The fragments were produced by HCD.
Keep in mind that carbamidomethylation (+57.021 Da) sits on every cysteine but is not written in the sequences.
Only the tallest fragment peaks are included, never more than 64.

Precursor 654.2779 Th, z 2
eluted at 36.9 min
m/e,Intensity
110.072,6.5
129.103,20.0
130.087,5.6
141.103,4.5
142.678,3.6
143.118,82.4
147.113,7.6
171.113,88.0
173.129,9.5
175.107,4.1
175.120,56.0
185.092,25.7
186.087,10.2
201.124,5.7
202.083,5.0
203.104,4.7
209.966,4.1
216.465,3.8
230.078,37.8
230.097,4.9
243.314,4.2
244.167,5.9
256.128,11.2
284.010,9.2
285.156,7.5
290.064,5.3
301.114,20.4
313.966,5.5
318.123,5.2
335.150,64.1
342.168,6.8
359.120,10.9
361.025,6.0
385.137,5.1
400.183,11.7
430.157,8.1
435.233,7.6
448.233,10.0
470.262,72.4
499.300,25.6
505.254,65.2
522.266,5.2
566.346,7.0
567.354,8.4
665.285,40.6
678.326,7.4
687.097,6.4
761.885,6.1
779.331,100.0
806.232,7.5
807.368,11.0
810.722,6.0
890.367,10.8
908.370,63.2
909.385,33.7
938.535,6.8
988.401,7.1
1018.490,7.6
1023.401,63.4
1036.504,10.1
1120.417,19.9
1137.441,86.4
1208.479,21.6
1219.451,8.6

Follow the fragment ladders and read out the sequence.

Converting the precursor at m/z 654.2779 (2+) to neutral mass gives 1306.541 Da.

y series read C-terminus first; origin at water plus a proton (19.018):
y1 175.120: +156.102 = R
y2 335.150: +160.030 = C(+57.02)
y3 448.233: +113.083 = L/I
y4 505.254: +57.021 = G
y5 665.285: +160.031 = C(+57.02)
y6 779.331: +114.046 = N
y7 908.370: +129.039 = E
y8 1023.401: +115.031 = D
y9 1137.441: +114.040 = N
y10 1208.479: +71.038 = A
MH+ - last y ion: 99.07 = V

b ladder from the N-terminus, baseline proton = 1.007:
b2 171.113: +170.106 = maybe A + V, or G + L/I; order not shown
b3 285.156: +114.043 = N
b4 400.183: +115.027 = D

VANDENCGICR matches; calculated mass 1306.539 Da. These steps cannot tell L from I.

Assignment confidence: confident, 99%
Peak assignments: 779.331 [y6], 171.113 [b2], 1137.441 [y9], 143.118 [a2], 505.254 [y4], 335.150 [y2], 1023.401 [y8], 908.370 [y7], 175.120 [y1], 665.285 [y5], 230.078 [ND internal], 1208.479 [y10], 301.114 [AND internal], 1120.417 [y9-NH3], 400.183 [b4], 359.120 [NDE internal], 890.367 [y7-H2O], 186.087 [AN internal], 448.233 [y3], 430.157 [ANDE internal], 285.156 [b3], 318.123 [y2-NH3], 202.083 [ND-CO internal]